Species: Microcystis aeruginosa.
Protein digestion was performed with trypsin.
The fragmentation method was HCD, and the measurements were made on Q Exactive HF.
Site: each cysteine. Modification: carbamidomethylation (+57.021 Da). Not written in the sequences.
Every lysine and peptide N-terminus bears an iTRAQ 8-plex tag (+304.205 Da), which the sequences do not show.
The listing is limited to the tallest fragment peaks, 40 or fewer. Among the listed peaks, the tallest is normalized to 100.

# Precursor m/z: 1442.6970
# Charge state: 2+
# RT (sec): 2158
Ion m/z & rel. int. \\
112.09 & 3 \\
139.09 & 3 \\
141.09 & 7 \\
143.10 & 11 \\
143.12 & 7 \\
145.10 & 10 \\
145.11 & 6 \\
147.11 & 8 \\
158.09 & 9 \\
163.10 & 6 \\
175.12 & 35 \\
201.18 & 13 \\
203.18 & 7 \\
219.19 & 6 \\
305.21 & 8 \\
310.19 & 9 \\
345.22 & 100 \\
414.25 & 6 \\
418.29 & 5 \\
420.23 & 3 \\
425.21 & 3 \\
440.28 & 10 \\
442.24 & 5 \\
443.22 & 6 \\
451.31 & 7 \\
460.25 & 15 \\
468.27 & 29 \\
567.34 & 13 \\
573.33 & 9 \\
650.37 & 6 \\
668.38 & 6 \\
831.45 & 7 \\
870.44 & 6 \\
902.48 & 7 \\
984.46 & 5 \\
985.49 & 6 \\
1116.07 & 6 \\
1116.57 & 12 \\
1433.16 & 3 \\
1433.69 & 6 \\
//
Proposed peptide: YVTYATFSGDGSVLDDRCLN[Deamidated]GLR (strong)
Modified residues: deamidation on N20 | Calculated mass: 2883.4016 Da | Precursor mass error: -7.7 ppm | Explained intensity: 64% | Bonds covered: 9 of 22 | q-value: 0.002 | Protein: Phycocyanin beta subunit (cpcB1, B0JHB5) | Location: 92-114 | Protein's organism: Microcystis aeruginosa | Neutral mass: 2883.379 Da | Order not fixed by the main ion series: T6-C18, G21-L22
Assignments: 112.09 [imm(R-NH3)], 158.09 [y1-NH3], 175.12 [y1], 305.21 [whole tag], 345.22 [y3], 440.28 [a1], 442.24 [y4-H2O], 443.22 [y4-NH3], 460.25 [y4], 468.27 [b1], 567.34 [b2], 573.33 [y5], 650.37 [b3-H2O], 668.38 [b3], 831.45 [b4], 902.48 [b5], 1433.69 [parent-H2O++]